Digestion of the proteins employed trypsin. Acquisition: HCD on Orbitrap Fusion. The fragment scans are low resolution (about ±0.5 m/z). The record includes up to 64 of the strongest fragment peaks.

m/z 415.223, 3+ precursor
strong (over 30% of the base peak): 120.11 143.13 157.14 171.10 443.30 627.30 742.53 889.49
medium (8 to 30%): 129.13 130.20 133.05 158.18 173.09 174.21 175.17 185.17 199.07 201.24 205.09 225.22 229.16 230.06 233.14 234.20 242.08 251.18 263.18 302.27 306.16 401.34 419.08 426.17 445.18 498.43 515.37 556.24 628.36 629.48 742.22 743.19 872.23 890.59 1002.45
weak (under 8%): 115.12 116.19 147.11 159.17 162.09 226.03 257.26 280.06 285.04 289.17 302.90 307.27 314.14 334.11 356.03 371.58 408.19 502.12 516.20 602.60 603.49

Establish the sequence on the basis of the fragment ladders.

Precursor neutral mass is 1242.647 Da (m/z 415.223, charge state 3+).

y-ion ladder, read starting at the C-terminus, from H2O plus a proton (19.018):
y1 175.17: +156.15 = R
y2 306.16: +130.99 = M
y3 443.30: +137.14 = H
y4 556.24: +112.94 = L/I
y5 627.30: +71.06 = A
y6 742.53: +115.23 = D
y7 889.49: +146.96 = F
y8 1002.45: +112.96 = L/I
Beyond the last y ion, up to the whole peptide (MH+): 241.20 = a gap that may be K/Q + L/I (this step gives no order)

b series (read from the N-terminus; start 1.007, a proton):
b2 171.10: +170.09 = a gap that may be A + V, or G + L/I (this step gives no order)
b3 242.08: +70.98 = A

Partial sequence: [170.09 Da]ALFDALHMR. Any L could be I.

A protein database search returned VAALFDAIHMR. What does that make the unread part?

170.09 = VA (calculated 170.106)
The whole peptide comes to 1242.654 Da, against 1242.647 measured.

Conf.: 99%
Marked peaks: 120.11 [imm F], 157.14 [y1-18], 143.13 [a2], 443.30 [y3], 171.10 [b2], 627.30 [y5], 889.49 [y7], 742.53 [y6], 175.17 [y1], 445.18 [y7(2+)], 556.24 [y4], 890.59 [y7 M+1], 306.16 [y2], 242.08 [b3], 401.34 [b8(2+)], 628.36 [y5 M+1], 1002.45 [y8], 426.17 [y3-17], 371.58 [y6(2+)], 314.14 [y5(2+)], 289.17 [y2-17]